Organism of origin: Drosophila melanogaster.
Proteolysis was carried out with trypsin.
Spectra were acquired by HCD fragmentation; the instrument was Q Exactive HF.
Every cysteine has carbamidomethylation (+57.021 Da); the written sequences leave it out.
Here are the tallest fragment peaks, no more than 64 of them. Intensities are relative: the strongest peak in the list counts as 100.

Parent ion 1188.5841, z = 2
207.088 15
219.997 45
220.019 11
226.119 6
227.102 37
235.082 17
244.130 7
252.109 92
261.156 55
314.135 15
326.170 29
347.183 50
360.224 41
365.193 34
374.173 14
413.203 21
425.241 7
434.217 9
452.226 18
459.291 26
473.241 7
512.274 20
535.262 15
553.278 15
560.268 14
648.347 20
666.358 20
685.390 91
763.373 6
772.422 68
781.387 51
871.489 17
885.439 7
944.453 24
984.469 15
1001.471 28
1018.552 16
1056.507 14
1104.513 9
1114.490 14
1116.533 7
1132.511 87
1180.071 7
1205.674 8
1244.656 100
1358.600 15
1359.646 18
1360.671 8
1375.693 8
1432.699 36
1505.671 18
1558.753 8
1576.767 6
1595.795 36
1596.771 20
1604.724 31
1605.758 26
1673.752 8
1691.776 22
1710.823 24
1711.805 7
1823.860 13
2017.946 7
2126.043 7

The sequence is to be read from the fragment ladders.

In neutral form, the 2+ precursor at m/z 1188.5841 has a mass of 2375.154 Da.

Stepping through the y ions from the C-terminus, beginning from water plus a proton (19.018):
y2 261.156: +242.138 = possibly E + L/I, or K + N
y3 360.224: +99.068 = V
y4 459.291: +99.067 = V
y6 685.390: +226.099 = possibly E + P
y7 772.422: +87.032 = S
y8 871.489: +99.067 = V
y9 1018.552: +147.063 = F
y11 1244.656: +226.104 = possibly E + P
y12 1375.693: +131.037 = M
y13 1432.699: +57.006 = G
Last y ion to whole peptide (MH+): 943.46 = a gap, not read here

b ions, from the N-terminus, starting at a proton (1.007):
b2 252.109: +251.102 = possibly H + N
b3 365.193: +113.084 = L/I
b4 452.226: +87.033 = S
b5 553.278: +101.052 = T
b6 666.358: +113.080 = L/I
b7 781.387: +115.029 = D
b8 944.453: +163.066 = Y
b9 1001.471: +57.018 = G
b10 1132.511: +131.040 = M
b12 1358.600: +226.089 = possibly E + P
b13 1505.671: +147.071 = F
b14 1604.724: +99.053 = V
b15 1691.776: +87.052 = S

Reading, N- to C-terminus: {251.102}LSTLDYGM{226.089}FVS{226.099}VV{242.138} (unresolved stretches are given as masses). L is written for L/I.

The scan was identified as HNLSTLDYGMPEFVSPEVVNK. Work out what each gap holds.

251.102 Da is HN, whose residues add up to 251.102.
226.089 Da is PE, whose residues add up to 226.095.
226.099 Da is PE, whose residues add up to 226.095.
242.138 Da is NK, whose residues add up to 242.138.
The whole peptide comes to 2375.147 Da, against 2375.154 measured.

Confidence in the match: firm, 99%
Peak labels:
y_2 261.16
y_3 360.22
y_4 459.29
y_6 685.39
y_7 772.42
y_8 871.49
y_9 1018.55
y_11 1244.66
y_12 1375.69
y_13 1432.70
y_14 1595.80
y_15 1710.82
b_2 252.11
b_3 365.19
b_4 452.23
b_5 553.28
b_6 666.36
b_7 781.39
b_8 944.45
b_9 1001.47
b_10 1132.51
b_12 1358.60
b_13 1505.67
b_14 1604.72
b_15 1691.78
y_2-NH3 244.13
b_2-NH3 235.08
b_3-H2O 347.18
b_4-H2O 434.22
b_5-H2O 535.26
b_6-H2O 648.35
b_7-H2O 763.37
b_10-H2O 1114.49
b_15-H2O 1673.75
a_10 1104.51
precursor-NH3++ 1180.07
int. PE 227.10
int. SPE 314.14
int. PEV 326.17
int. PEF 374.17
int. VSPE 413.20
int. PEVV 425.24
int. PEFV 473.24